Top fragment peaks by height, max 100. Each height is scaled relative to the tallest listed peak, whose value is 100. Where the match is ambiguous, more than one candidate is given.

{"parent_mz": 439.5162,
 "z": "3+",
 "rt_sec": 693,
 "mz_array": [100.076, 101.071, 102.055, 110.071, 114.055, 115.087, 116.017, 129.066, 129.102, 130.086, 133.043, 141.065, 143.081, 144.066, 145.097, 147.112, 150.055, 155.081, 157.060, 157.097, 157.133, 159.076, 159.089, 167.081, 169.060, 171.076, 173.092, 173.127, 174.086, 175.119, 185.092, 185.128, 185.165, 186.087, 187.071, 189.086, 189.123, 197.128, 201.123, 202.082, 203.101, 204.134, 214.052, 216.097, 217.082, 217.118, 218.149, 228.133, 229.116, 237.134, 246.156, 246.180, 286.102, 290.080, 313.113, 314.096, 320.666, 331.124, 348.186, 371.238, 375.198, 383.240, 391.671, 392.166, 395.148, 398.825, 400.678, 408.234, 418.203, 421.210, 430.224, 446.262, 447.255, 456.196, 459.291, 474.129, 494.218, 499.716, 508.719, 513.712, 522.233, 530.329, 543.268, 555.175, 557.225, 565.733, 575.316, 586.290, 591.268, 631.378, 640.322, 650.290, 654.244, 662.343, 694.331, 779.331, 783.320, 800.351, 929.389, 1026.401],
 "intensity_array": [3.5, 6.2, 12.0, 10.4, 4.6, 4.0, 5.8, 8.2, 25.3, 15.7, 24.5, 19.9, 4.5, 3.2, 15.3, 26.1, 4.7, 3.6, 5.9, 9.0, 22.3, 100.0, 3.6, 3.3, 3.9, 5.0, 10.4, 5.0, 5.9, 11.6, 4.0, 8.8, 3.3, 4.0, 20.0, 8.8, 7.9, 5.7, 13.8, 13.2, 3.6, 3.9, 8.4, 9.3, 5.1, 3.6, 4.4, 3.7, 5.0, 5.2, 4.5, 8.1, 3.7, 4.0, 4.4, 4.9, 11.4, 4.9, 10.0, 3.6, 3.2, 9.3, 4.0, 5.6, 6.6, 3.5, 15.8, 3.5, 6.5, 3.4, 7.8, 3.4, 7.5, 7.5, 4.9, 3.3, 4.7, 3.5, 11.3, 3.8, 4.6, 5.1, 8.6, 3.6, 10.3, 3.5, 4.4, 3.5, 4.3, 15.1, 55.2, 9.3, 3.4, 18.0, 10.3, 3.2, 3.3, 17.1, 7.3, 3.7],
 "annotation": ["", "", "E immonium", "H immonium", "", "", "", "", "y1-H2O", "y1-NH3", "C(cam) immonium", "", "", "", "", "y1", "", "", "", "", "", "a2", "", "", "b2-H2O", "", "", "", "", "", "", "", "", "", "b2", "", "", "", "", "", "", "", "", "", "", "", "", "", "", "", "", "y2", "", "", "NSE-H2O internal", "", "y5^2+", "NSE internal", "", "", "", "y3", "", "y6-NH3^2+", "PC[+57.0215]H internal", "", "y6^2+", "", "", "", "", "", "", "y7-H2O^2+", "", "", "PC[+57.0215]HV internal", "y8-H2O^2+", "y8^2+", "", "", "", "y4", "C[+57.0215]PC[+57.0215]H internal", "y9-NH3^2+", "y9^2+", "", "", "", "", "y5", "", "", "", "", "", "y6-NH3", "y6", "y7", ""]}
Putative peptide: DANSEC[+57.0215]PC[+57.0215]HVK
Probability correct: 99%
Calculated mass: 1315.5285 Da
Intensity explained: 49%
Bond coverage: 9 of 10
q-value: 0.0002
Measured neutral mass: 1315.527 Da

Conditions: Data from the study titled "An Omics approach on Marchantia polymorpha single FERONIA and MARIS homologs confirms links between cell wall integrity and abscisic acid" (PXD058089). Origin (species): Marchantia polymorpha. Experimental condition: run type: fraction series; material: thallus with rhizoids; pooled conditions: Tak-1, Tak-2, Mpfer-1, Mpmri-1; extract: strong cation exchange fractionation; fraction: SCX fraction 5. Protease: trypsin. Instrument: Q Exactive Plus (fragmentation by HCD).